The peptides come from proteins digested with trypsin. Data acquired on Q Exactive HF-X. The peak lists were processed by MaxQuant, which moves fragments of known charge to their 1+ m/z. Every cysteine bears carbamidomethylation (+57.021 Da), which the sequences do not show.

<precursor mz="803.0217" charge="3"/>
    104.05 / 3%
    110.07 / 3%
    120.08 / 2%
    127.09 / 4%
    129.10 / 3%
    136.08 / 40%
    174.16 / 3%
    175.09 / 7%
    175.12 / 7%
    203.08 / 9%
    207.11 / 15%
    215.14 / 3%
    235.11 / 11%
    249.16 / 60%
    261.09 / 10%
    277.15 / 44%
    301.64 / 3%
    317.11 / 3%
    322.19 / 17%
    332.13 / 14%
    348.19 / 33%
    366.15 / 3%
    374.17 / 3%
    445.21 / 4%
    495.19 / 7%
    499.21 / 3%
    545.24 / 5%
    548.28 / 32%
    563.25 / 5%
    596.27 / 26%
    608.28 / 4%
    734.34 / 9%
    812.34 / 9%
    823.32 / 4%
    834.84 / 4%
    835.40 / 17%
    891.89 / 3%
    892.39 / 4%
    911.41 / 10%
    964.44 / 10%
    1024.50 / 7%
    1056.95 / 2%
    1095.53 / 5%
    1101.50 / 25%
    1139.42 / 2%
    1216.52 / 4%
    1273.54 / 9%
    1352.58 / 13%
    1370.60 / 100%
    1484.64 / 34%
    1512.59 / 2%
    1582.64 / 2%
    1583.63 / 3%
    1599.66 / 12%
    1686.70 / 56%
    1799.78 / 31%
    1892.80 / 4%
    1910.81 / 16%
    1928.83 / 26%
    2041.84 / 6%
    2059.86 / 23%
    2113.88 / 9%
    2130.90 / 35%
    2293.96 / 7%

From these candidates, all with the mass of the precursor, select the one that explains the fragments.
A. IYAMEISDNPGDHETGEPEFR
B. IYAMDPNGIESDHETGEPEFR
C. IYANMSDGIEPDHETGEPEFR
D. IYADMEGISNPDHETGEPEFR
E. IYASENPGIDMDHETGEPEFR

IYAMEISDNPGDHETGEPEFR (A). Matched b and y ion counts: 21 for A, 14 for B, 13 for C, 13 for D and 13 for E.

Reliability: 99%
Peak identities: y1 (175.12); y2 (322.19); y4 (548.28); y6 (734.34); y7 (835.40); y8 (964.44); y9 (1101.50); y10 (1216.52); y11 (1273.54); y12 (1370.60); y13 (1484.64); y14 (1599.66); y15 (1686.70); y16 (1799.78); y17 (1928.83); y18 (2059.86); y19 (2130.90); y20 (2293.96); b2 (277.15); b3 (348.19); b5 (608.28); y12-H2O (1352.58); y14-NH3 (1582.64); y15-H2O(2+) (834.84); y16-NH3(2+) (891.89); y17-H2O (1910.81); y18-H2O (2041.84); y19-NH3 (2113.88); y19-H2O(2+) (1056.95); a2 (249.16); int(AM-CO) (175.09); int(AM) (203.08); int(YA-CO) (207.11); int(YA) (235.11); int(ME) (261.09); int(SDN) (317.11); int(AME) (332.13); int(YAM) (366.15); int(MEI) (374.17); int(AMEI) (445.21); int(YAME) (495.19); imm M (104.05); imm H (110.07); imm F (120.08); imm Y (136.08); y16-NH3(2+) isotope (892.39); y14-NH3 isotope (1583.63)